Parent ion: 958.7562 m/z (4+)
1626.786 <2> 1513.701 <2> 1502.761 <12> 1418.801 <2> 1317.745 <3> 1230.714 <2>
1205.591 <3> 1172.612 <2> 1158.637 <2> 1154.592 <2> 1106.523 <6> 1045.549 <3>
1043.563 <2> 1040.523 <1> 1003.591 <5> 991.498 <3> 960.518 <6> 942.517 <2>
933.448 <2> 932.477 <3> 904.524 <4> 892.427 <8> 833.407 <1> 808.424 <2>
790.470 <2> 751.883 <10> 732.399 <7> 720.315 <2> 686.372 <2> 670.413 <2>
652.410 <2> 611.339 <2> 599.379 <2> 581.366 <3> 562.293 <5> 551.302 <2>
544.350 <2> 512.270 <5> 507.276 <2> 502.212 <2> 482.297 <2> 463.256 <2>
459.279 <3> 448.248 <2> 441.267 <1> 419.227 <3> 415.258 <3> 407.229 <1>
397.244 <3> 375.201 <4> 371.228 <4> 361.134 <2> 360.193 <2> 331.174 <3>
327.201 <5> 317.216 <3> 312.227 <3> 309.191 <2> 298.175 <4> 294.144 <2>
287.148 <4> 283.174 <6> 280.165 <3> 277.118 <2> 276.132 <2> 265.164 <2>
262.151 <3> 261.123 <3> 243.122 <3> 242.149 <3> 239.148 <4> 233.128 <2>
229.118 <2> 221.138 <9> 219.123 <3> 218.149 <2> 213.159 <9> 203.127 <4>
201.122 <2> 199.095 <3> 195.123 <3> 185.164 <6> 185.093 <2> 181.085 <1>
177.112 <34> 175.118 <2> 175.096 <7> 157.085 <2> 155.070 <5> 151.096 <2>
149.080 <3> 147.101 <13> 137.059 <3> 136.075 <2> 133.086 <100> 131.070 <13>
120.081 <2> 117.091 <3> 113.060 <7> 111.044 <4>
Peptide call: VIVSTVASGQTEPYVGTSDLVLIPSLVDVC[+57.0215]GINSVSR
Match confidence: 99%
Chemical formula: C167H279N43O57S; Monoisotopic mass: 3830.9976 Da; Neutral mass: 3830.996 Da; Residues the ladder does not order: V1-I2, S4-V6, S8-Q10, P13-L22, P24-L26, G31-I32, S34-V35
Identified fragments:
imm Y 136.08
y1 175.12
a2 185.16
b2 213.16
y2 262.15
int IPS-H2O 280.17
int IPS 298.18
b3 312.23
int PYV 360.19
int GTSD 361.13
int PSLV 397.24
int DLVL 441.27
y4 448.25
b5-H2O 482.30
int PSLVD 512.27
y5 562.29
b6-H2O 581.37
b6 599.38
int PSLVDV 611.34
b7 670.41
y7 732.40
y14^2 751.88
y15^2 808.42
y8 892.43
b10 942.52
y9 991.50
b11 1043.56
y10 1106.52
b12-H2O 1154.59
b12 1172.61
y11 1205.59
y14 1502.76

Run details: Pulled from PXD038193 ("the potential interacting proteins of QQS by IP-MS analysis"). Material from Arabidopsis thaliana was analysed. Conditions of this sample: material: anthers; time: flower stage 12-15; genotype: QQS overexpression (35S:QQS-Flag); extract: anti-FLAG immunoprecipitation. Protease: trypsin. Measured on LTQ (HCD).